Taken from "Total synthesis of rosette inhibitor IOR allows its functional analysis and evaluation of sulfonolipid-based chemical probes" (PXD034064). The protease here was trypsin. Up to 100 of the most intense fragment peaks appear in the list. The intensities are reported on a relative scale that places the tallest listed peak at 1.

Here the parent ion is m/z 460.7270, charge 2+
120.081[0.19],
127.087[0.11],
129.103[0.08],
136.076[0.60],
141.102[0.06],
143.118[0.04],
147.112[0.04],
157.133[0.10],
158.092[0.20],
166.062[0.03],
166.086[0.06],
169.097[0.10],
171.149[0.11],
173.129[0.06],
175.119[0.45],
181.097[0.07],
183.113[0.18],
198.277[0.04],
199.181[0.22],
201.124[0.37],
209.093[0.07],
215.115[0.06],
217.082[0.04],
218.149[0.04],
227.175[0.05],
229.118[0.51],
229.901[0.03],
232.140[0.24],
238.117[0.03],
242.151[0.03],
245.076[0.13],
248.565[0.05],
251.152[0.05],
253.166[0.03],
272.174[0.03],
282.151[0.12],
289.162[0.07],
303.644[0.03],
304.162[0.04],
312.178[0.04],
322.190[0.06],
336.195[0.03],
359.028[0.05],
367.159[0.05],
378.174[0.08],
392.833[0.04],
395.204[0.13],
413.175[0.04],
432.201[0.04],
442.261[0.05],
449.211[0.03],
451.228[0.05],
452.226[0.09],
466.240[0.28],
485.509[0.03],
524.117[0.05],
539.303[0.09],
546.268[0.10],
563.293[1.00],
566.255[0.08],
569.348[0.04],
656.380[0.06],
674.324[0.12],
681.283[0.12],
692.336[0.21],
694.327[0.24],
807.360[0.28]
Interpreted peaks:
175.119: y1 +R
232.140: y2 +G
395.204: y3 +Y
466.240: y4 +A
563.293: y5 +P
282.151: y5²⁺
692.336: y6 +E
807.360: y7 +D
229.118: b2 +LD
158.092: y1-NH3
215.115: y2-NH3
378.174: y3-NH3
449.211: y4-NH3
546.268: y5-NH3
674.324: y6-H2O
201.124: a2
141.102: internal PA-CO
169.097: internal PA
217.082: internal DE-CO
245.076: internal DE
136.076: immonium Y
Rank 1: LDEPAYGR - 99%
Chemical formula: C40H61N11O14; Calculated mass: 919.4399 Da; Precursor mass error: -0.5 ppm; Explained intensity: 62%; Source protein: Uncharacterized protein (PTSG_04134, F2U6P3); Protein positions: 2543-2550; Species: Salpingoeca rosetta; Neutral mass: 919.439 Da; Order not fixed by the main ion series: none